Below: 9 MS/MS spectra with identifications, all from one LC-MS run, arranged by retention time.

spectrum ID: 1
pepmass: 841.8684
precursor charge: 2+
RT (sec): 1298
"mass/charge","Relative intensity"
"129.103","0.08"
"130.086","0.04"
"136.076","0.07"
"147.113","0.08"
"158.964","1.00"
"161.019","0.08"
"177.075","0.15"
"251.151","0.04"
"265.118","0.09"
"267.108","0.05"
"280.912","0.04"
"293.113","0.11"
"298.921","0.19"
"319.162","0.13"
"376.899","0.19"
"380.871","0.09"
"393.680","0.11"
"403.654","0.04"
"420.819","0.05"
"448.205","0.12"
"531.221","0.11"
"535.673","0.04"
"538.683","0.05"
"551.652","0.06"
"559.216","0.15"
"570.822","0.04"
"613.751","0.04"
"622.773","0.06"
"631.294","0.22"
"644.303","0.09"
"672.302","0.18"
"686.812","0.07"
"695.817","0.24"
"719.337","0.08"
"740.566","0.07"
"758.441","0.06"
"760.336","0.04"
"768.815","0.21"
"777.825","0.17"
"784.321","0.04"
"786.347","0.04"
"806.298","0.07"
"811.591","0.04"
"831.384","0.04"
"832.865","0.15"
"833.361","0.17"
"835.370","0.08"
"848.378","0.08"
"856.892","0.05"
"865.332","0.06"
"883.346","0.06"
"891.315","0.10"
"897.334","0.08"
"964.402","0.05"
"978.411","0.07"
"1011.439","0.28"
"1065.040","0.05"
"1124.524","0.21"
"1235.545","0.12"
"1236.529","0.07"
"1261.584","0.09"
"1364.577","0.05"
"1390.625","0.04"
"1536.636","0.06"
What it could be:
1. YEEHLYERDEGDK 99%
Mods: none | Chemical formula: C72H103N19O28 | Error: +0.2 ppm | Explained intensity: 52% | Cleavages seen: 10 of 12
Fragment assignments: 147.113 is y(1), 319.162 is y(3), 448.205 is y(4), 719.337 is y(6), 848.378 is y(7), 1011.439 is y(8), 1124.524 is y(9), 1261.584 is y(10), 631.294 is y(10)++, 1390.625 is y(11), 695.817 is y(11)++, 760.336 is y(12)++, 293.113 is b(2), 559.216 is b(4), 672.302 is b(5), 835.370 is b(6), 964.402 is b(7), 1235.545 is b(9), 1364.577 is b(10), 1536.636 is b(12), 768.815 is b(12)++, 129.103 is y(1)-H2O, 130.086 is y(1)-NH3, 686.812 is y(11)-H2O++, 265.118 is a(2), 531.221 is a(4), 644.303 is a(5), 832.865 is prec-H2O++, 833.361 is prec-NH3++, 251.151 is int HL, 267.108 is int EH, 136.076 is imm. Y

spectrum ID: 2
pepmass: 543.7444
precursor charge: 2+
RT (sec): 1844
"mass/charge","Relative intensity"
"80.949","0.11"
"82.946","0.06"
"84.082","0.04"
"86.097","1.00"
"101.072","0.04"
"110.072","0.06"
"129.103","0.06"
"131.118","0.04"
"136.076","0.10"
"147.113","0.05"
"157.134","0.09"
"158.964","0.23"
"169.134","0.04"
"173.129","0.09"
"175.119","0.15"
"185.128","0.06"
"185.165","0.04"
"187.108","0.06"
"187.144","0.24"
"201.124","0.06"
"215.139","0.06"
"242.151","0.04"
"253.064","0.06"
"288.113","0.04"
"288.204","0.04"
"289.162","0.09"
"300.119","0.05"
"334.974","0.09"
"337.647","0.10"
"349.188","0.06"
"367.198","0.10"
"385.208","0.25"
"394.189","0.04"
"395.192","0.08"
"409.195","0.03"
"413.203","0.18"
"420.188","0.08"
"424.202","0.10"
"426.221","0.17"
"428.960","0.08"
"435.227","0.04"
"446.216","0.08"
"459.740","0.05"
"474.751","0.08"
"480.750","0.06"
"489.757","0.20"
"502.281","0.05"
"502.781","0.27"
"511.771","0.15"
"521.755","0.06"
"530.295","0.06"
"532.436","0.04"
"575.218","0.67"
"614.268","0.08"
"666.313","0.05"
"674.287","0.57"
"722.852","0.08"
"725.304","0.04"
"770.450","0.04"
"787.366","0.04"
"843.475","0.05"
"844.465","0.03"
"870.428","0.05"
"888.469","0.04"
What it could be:
1. [-17.0265]-QSTIVC[+45.9877]HNR 90%
Fragment assignments: 175.119 is y(1), 289.162 is y(2), 426.221 is y(3), 575.218 is y(4), 288.113 is y(4)++, 674.287 is y(5), 337.647 is y(5)++, 787.366 is y(6), 394.189 is y(6)++, 300.119 is b(3), 413.203 is b(4), 409.195 is y(3)-NH3, 395.192 is b(4)-H2O, 385.208 is a(4), 187.144 is int TI-CO, 215.139 is int TI, 86.097 is imm. L/I, 101.072 is imm. Q, 110.072 is imm. H

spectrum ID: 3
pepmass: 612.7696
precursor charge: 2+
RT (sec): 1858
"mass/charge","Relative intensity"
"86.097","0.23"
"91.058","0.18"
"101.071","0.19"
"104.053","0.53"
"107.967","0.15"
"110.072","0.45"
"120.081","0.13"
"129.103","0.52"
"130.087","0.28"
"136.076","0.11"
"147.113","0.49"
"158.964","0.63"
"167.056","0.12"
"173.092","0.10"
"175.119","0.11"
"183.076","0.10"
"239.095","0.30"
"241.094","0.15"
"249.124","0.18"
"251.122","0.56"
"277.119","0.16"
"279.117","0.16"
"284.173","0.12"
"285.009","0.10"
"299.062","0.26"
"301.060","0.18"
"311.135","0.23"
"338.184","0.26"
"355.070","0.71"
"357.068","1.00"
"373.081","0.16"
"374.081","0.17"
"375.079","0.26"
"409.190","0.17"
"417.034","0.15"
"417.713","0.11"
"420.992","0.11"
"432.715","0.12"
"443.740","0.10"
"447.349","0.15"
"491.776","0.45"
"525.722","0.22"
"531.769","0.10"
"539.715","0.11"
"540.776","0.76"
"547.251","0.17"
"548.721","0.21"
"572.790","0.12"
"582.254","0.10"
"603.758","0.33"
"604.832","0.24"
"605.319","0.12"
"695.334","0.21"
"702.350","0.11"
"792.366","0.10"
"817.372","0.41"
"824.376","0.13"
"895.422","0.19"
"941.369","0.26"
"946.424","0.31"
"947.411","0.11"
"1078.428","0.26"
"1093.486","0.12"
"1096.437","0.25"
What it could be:
1. MFEDRLC[+45.9877]HK 90%
Fragment assignments: 147.113 is y(1), 284.173 is y(2), 702.350 is y(5), 817.372 is y(6), 409.190 is y(6)++, 946.424 is y(7), 1093.486 is y(8), 547.251 is y(8)++, 279.117 is b(2), 792.366 is b(6), 941.369 is b(7), 1078.428 is b(8), 539.715 is b(8)++, 129.103 is y(1)-H2O, 130.087 is y(1)-NH3, 251.122 is a(2), 603.758 is prec-H2O++, 86.097 is imm. L/I, 104.053 is imm. M, 110.072 is imm. H, 120.081 is imm. F

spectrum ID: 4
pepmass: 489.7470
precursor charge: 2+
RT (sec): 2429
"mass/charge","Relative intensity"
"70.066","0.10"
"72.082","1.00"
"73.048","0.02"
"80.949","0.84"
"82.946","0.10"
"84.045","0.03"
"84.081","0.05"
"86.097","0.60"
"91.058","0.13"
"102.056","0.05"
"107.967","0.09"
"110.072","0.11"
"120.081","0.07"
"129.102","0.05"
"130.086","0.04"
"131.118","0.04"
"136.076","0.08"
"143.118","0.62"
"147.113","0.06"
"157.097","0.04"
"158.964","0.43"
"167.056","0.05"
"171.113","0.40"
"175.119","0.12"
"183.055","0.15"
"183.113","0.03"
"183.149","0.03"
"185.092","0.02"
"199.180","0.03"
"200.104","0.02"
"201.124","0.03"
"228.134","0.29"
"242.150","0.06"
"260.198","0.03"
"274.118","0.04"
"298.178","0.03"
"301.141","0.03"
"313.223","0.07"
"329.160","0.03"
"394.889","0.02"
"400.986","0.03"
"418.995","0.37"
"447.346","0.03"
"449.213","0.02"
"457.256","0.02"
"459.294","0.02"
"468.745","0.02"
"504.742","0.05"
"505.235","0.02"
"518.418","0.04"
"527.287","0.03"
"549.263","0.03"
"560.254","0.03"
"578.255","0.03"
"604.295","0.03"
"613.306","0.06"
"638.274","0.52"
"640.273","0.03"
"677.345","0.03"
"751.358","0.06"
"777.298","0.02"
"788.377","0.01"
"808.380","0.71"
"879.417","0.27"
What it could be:
1. VAGLC[+45.9877]SNIR 90%
Fragment assignments: 175.119 is y(1), 638.274 is y(5), 751.358 is y(6), 808.380 is y(7), 879.417 is y(8), 171.113 is b(2), 228.134 is b(3), 143.118 is a(2), 242.150 is int AGL, 72.082 is imm. V, 86.097 is imm. L/I

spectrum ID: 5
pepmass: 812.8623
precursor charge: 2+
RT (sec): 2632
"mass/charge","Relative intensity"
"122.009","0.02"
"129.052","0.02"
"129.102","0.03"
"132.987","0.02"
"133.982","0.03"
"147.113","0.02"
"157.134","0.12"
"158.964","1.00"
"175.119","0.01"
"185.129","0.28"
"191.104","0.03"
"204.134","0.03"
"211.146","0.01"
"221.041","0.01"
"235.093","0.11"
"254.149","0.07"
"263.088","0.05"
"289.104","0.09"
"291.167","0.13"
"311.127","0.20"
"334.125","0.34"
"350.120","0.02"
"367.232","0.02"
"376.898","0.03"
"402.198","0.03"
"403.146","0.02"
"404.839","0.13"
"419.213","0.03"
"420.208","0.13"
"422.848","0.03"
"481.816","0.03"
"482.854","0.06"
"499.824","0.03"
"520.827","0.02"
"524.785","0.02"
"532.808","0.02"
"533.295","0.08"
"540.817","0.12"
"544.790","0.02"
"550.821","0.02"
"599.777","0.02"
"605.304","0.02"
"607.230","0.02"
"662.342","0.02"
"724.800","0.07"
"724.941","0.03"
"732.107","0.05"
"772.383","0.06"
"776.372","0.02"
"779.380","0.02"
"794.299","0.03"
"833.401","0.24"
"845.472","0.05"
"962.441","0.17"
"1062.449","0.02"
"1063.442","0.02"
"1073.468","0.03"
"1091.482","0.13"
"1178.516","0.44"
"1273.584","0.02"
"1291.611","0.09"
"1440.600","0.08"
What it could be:
1. LAC[+45.9877]LSEEGNEIESGK 90%
Fragment assignments: 147.113 is y(1), 204.134 is y(2), 291.167 is y(3), 420.208 is y(4), 533.295 is y(5), 662.342 is y(6), 776.372 is y(7), 833.401 is y(8), 962.441 is y(9), 1091.482 is y(10), 1178.516 is y(11), 1291.611 is y(12), 1440.600 is y(13), 185.129 is b(2), 334.125 is b(3), 129.102 is y(1)-H2O, 402.198 is y(4)-H2O, 1073.468 is y(10)-H2O, 1273.584 is y(12)-H2O, 157.134 is a(2), 221.041 is int AC[+45.9877], 235.093 is int C[+45.9877]L-CO, 263.088 is int C[+45.9877]L, 350.120 is int C[+45.9877]LS, 403.146 is int SEEG

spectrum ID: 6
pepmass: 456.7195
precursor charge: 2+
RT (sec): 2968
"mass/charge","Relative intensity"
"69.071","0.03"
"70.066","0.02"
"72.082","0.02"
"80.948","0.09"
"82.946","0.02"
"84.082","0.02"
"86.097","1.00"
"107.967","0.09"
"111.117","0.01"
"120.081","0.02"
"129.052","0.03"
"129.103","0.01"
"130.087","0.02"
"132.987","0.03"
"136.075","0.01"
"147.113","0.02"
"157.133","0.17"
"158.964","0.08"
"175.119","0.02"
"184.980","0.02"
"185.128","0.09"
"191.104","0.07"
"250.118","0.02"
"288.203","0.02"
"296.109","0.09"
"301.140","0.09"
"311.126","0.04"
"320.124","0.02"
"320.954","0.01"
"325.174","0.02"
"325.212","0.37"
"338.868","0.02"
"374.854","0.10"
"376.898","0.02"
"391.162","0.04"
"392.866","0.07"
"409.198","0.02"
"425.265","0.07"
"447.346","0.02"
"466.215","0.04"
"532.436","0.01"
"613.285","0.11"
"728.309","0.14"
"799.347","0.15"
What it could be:
1. IADFGLC[+45.9877]K 90%
Fragment assignments: 147.113 is y(1), 296.109 is y(2), 409.198 is y(3), 466.215 is y(4), 613.285 is y(5), 728.309 is y(6), 799.347 is y(7), 185.128 is b(2), 129.103 is y(1)-H2O, 130.087 is y(1)-NH3, 157.133 is a(2), 320.124 is int DFG, 391.162 is int ADFG, 84.082 is imm. K-NH3, 86.097 is imm. L/I, 120.081 is imm. F

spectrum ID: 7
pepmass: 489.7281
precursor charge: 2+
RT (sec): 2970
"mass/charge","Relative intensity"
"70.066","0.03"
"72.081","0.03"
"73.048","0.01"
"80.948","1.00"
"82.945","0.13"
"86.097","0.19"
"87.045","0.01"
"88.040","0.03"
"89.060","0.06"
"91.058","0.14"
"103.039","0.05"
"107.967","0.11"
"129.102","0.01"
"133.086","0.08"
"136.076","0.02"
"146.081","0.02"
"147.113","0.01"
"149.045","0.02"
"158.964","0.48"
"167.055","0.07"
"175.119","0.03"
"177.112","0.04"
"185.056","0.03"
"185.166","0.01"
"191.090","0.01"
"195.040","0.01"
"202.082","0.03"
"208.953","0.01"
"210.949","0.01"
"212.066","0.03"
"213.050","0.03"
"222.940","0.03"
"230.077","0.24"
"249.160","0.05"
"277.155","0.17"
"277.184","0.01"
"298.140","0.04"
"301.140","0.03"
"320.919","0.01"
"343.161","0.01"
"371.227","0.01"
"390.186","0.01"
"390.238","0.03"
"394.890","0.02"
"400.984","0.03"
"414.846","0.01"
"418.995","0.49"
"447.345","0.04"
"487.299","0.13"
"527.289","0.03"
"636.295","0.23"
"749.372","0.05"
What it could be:
1. DNIC[+45.9877]GALAR 90%
Fragment assignments: 175.119 is y(1), 487.299 is y(5), 636.295 is y(6), 749.372 is y(7), 230.077 is b(2), 343.161 is b(3), 212.066 is b(2)-H2O, 213.050 is b(2)-NH3, 88.040 is a(1), 202.082 is a(2), 86.097 is imm. L/I

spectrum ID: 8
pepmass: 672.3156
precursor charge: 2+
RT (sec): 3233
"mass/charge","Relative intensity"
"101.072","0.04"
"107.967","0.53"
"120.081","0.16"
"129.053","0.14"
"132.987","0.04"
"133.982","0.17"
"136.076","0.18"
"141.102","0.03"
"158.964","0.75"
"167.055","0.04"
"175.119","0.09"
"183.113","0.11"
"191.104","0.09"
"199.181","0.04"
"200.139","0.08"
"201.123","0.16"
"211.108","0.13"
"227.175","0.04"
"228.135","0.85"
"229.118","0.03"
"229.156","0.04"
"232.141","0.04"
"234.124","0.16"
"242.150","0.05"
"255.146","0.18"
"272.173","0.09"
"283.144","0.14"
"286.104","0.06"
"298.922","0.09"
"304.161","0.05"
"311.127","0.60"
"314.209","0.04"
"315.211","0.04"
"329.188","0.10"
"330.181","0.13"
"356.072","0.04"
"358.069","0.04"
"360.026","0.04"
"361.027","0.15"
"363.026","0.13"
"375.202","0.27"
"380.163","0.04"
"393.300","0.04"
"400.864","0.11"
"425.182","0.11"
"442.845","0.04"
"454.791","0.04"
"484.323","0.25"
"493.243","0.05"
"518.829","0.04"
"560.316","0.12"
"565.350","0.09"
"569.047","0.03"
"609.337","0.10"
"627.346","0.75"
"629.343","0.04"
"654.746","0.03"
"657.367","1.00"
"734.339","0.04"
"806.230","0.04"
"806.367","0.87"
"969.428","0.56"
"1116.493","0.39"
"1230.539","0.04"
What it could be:
1. INFYC[+45.9877]PGSALGR 90%
Fragment assignments: 175.119 is y(1), 232.141 is y(2), 560.316 is y(6), 657.367 is y(7), 329.188 is y(7)++, 806.367 is y(8), 969.428 is y(9), 1116.493 is y(10), 1230.539 is y(11), 228.135 is b(2), 375.202 is b(3), 211.108 is b(2)-NH3, 200.139 is a(2), 242.150 is int ALG, 425.182 is int NFY, 120.081 is imm. F, 136.076 is imm. Y

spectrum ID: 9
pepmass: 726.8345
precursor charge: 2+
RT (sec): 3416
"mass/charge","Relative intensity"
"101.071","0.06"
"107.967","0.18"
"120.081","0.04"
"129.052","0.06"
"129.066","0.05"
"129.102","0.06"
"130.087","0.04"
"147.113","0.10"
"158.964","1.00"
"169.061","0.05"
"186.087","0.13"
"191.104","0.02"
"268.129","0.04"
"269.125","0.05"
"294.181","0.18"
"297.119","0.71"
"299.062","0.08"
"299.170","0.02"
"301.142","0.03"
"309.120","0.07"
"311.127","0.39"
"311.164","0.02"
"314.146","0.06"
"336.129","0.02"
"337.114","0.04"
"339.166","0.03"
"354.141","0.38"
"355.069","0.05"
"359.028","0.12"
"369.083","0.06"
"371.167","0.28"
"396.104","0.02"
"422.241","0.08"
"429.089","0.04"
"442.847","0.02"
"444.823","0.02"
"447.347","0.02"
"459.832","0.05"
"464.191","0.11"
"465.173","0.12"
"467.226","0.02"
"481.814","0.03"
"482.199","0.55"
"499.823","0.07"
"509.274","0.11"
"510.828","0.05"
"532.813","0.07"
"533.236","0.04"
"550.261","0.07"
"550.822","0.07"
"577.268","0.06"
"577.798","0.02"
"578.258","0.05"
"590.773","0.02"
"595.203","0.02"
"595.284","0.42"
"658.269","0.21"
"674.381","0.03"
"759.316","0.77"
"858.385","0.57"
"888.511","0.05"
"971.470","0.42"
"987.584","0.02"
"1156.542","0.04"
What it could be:
1. [-17.0265]-QGQGQLVTC[+45.9877]SGAFK 90%
Fragment assignments: 147.113 is y(1), 294.181 is y(2), 422.241 is y(4), 509.274 is y(5), 658.269 is y(6), 759.316 is y(7), 858.385 is y(8), 971.470 is y(9), 1156.542 is y(11), 169.061 is b(2), 297.119 is b(3), 354.141 is b(4), 482.199 is b(5), 595.284 is b(6), 129.102 is y(1)-H2O, 130.087 is y(1)-NH3, 336.129 is b(4)-H2O, 337.114 is b(4)-NH3, 464.191 is b(5)-H2O, 465.173 is b(5)-NH3, 577.268 is b(6)-H2O, 578.258 is b(6)-NH3, 269.125 is a(3), 129.066 is int GA, 186.087 is int GQ, 299.170 is int GQL, 314.146 is int QGQ, 371.167 is int GQGQ, 101.071 is imm. Q, 120.081 is imm. F

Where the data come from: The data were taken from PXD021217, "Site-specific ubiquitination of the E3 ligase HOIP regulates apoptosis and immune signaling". This sample is of Homo sapiens origin. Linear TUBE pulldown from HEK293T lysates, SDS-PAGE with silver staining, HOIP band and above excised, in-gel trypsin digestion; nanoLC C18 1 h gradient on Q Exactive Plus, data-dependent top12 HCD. Sample conditions: strain: HEK293T; material: cells; extract: GST-linear TUBE pulldown, in-gel tryptic digest. Protease used: trypsin. Fragmentation used: HCD.